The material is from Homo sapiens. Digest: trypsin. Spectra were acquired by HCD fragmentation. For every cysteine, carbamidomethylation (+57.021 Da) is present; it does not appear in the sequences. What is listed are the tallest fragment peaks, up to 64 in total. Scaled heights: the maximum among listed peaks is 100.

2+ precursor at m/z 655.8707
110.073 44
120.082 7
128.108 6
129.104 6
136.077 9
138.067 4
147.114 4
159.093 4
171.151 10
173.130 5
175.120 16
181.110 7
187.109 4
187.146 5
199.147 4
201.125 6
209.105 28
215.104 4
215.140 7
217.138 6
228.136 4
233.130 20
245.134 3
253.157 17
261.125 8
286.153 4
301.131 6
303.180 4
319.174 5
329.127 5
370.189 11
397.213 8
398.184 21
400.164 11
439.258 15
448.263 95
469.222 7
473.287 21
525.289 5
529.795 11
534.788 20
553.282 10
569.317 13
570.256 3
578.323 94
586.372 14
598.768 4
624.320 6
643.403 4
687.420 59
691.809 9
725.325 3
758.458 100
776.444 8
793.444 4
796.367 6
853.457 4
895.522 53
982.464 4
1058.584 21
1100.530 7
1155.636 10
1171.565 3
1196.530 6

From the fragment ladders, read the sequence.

Neutral precursor mass: 1309.727 Da, from m/z 655.8707 at charge 2+.

Start at 19.018 (water plus a proton) and follow the y series from the C-terminus:
y1 175.120: +156.102 = R
y2 303.180: +128.060 = Q
y4 473.287: +170.107 = a gap that could be A + V, or G + L/I
y5 586.372: +113.085 = L/I
y6 687.420: +101.048 = T
y7 758.458: +71.038 = A
y8 895.522: +137.064 = H
y9 1058.584: +163.062 = Y
y10 1155.636: +97.052 = P
The last y ion falls 155.10 short of MH+, which corresponds to L/I with the terminal +42.01

b ions read from the N-terminal end; the starting point is a proton (1.007):
b 253.157: +252.150 = a gap of unknown composition
b 553.282: +300.125 = a gap that could be H + Y, or N + W
b 624.320: +71.038 = A

These singly charged ions give only part of the sequence: [Acetyl]-LPYHATL<gap 170.107>QR. I and L are not distinguished.

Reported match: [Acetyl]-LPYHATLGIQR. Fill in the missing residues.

170.107 = GI (calculated 170.106)
The whole peptide comes to 1309.714 Da, against 1309.727 measured.

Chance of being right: 0.99
Fragment assignments: 110.073 -> imm. H; 128.108 -> a1; 136.077 -> imm. Y; 175.120 -> y1; 181.110 -> internal HA-CO; 187.146 -> internal TL-CO; 209.105 -> internal HA; 215.140 -> internal TL; 233.130 -> internal PY-CO; 253.157 -> b2; 261.125 -> internal PY; 286.153 -> y2-NH3; 301.131 -> internal YH; 303.180 -> y2; 398.184 -> internal PYH; 439.258 -> y8-H2O++; 448.263 -> y8++; 469.222 -> internal PYHA; 473.287 -> y4; 525.289 -> a4; 529.795 -> y9++; 553.282 -> b4; 569.317 -> y10-H2O++; 578.323 -> y10++; 586.372 -> y5; 624.320 -> b5; 687.420 -> y6; 758.458 -> y7; 895.522 -> y8; 1058.584 -> y9; 1155.636 -> y10